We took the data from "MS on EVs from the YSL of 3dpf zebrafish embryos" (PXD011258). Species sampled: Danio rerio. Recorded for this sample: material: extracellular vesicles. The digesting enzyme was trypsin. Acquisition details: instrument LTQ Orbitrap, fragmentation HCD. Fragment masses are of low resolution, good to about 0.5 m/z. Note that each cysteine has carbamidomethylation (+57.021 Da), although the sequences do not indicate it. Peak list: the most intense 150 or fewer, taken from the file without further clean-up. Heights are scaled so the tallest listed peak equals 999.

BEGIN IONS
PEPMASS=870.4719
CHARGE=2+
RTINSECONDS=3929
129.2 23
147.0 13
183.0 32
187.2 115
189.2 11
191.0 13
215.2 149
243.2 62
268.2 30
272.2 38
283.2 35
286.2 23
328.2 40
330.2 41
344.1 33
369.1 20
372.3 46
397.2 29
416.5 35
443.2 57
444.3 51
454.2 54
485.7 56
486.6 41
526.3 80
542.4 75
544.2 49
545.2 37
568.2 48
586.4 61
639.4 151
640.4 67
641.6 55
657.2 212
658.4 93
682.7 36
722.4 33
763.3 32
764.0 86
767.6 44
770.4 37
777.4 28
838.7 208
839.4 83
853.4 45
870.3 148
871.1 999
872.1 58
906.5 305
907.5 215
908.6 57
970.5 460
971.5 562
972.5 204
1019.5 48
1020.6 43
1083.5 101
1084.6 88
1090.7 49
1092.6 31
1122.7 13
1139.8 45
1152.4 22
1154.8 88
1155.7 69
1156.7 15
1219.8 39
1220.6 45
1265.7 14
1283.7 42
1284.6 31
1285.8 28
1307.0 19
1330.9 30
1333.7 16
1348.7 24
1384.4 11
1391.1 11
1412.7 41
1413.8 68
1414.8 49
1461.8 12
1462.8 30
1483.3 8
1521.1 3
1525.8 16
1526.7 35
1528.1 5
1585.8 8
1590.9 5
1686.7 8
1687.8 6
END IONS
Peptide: TIIEEAIPM[Oxidation]ATGPKPR, strong
Intensity explained: 32%; Bond coverage: 7 of 15; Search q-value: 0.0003; Observed mass: 1738.929 Da; Residues whose order the peaks leave open: T1-I2, P8-K14, P15-R16
Peaks accounted for: y2 272.2; y9 970.5; y9++ 485.7; y10 1083.5; y10++ 542.4; y11 1154.8; y12 1283.7; y13 1412.7; y14 1525.8; b2 215.2; b3 328.2; b5 586.4; b6 657.2; b7 770.4; y12-H2O 1265.7; b5-H2O 568.2; b6-H2O 639.4; a2 187.2; a8 839.4; b6-H2O M+1 640.4; b6 M+1 658.4; y10 M+1 1084.6; y11 M+1 1155.7; y12 M+1 1284.6